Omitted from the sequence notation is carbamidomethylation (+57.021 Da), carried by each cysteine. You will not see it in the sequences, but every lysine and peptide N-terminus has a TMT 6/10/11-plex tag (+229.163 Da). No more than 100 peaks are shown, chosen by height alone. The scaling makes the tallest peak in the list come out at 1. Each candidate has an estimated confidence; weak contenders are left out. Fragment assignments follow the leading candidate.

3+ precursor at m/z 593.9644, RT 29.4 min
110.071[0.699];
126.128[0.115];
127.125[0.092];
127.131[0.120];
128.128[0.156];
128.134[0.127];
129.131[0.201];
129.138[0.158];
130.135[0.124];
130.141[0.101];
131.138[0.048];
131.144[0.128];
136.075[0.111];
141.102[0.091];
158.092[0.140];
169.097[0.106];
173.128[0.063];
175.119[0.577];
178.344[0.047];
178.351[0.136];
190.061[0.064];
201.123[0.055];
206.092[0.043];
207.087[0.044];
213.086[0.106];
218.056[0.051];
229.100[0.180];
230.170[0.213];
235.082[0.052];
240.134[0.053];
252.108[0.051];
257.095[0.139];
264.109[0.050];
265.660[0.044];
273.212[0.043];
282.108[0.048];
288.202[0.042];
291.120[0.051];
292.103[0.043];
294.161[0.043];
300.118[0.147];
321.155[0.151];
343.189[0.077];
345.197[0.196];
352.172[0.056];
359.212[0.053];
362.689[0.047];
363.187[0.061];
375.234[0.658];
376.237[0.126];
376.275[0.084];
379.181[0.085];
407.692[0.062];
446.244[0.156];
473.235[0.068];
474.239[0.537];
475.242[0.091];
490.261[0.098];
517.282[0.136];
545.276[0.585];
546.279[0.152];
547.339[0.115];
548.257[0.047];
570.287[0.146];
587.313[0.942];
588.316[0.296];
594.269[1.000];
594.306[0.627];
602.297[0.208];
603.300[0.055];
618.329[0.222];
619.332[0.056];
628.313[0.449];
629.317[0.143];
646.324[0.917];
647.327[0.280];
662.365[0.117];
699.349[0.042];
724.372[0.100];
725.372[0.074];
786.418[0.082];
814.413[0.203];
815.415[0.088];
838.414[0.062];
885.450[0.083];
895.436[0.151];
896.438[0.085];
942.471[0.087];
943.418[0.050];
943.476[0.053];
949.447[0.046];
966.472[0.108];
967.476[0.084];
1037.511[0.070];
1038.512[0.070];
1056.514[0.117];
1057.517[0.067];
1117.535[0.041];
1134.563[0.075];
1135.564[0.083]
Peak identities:
175.119  y1 +R
288.202  y2 +L
375.234  y3 +S
490.261  y4 +D
587.313  y5 +P
294.161  y5++
724.372  y6 +H
362.689  y6++
838.414  y7 +N
895.436  y8 +G
966.472  y9 +A
1037.511  y10 +A
1134.563  y11 +P
345.197  b1 +D
474.239  b2 +E
545.276  b3 +A
646.324  b4 +T
814.413  b6 +PA
885.450  b7 +A
942.471  b8 +G
1056.514  b9 +N
158.092  y1-NH3
473.235  y4-NH3
570.287  y5-NH3
949.447  y9-NH3
1117.535  y11-NH3
628.313  b4-H2O
1038.512  b9-H2O
446.244  a2
517.282  a3
618.329  a4
786.418  a6
141.102  internal PA-CO
169.097  internal PA
173.128  internal SL-CO
201.123  internal SL
213.086  internal PD
240.134  internal PAA
252.108  internal NH
282.108  internal PDS-H2O
300.118  internal PDS
548.257  internal PAAGNH
110.071  imm. H
230.170  tag ion
126.128  reporter
127.125  reporter
127.131  reporter
128.128  reporter
128.134  reporter
129.131  reporter
129.138  reporter
130.135  reporter
130.141  reporter
131.138  reporter
131.144  reporter
376.237  y3 iso1
475.242  b2 iso1
546.279  b3 iso1
588.316  y5 iso1
619.332  a4 iso1
629.317  b4-H2O iso1
647.327  b4 iso1
725.372  y6 iso1
815.415  b6 iso1
896.438  y8 iso1
943.476  b8 iso1
967.476  y9 iso1
1057.517  b9 iso1
1135.564  y11 iso1
Leading candidate: DEATPAAGNHPDSLR
ID confidence: 0.99
Modified residues: only the fixed ones; Elemental formula: C71[13C]4H119N22[15N]O27; Precursor error: -2.1 ppm; Intensity explained: 75%; Bond coverage: 14 of 14; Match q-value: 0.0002; Measured neutral mass: 1778.871 Da

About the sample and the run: Species listed for the study: Homo sapiens and Mus musculus. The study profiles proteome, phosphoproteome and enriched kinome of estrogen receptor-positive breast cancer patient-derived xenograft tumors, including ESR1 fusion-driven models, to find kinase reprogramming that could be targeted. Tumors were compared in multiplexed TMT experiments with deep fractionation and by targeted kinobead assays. Experimental condition: material: patient-derived xenograft tumor; clinical group: ER-positive breast cancer; fraction: 04. The enzyme used for digestion was trypsin. Fragment spectra were generated by HCD and measured on LTQ Orbitrap.